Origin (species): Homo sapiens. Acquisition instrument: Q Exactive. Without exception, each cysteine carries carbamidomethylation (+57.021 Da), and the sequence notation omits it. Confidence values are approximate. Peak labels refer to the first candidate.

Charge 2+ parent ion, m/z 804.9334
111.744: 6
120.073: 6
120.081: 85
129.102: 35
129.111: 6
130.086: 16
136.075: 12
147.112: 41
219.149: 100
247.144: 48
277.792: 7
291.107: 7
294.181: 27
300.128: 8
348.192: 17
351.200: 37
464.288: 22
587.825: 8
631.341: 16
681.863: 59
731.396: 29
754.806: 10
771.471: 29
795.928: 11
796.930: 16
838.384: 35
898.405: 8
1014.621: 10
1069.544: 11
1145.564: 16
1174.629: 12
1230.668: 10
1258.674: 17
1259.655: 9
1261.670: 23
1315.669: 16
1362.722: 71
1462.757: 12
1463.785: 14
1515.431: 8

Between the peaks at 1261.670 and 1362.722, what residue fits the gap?
A residue mass of 101.048, that of threonine (T), matches the observed gap of 101.052.

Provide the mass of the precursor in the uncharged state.
1607.852 Da, obtained as 2 × (m/z − 1.00728).

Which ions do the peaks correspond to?
147.11 y1; 294.18 y2; 351.20 y3; 464.29 y4; 771.47 y7; 1014.62 y9; 1174.63 y10; 587.83 y10(2+); 1261.67 y11; 631.34 y11(2+); 1362.72 y12; 681.86 y12(2+); 731.40 y13(2+); 247.14 b2; 348.19 b3; 838.38 b7; 1145.56 b10; 1258.67 b11; 1315.67 b12; 1462.76 b13; 129.10 y1-18; 130.09 y1-17; 219.15 a2; 1230.67 a11; 795.93 precursor-18(2+); 120.08 imm(F); 129.11 imm(R)

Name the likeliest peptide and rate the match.
FVTSCSRPPLLGFK (0.99)

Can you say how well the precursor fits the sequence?
The m/z calculates to 804.9320, so the error is +1.8 ppm.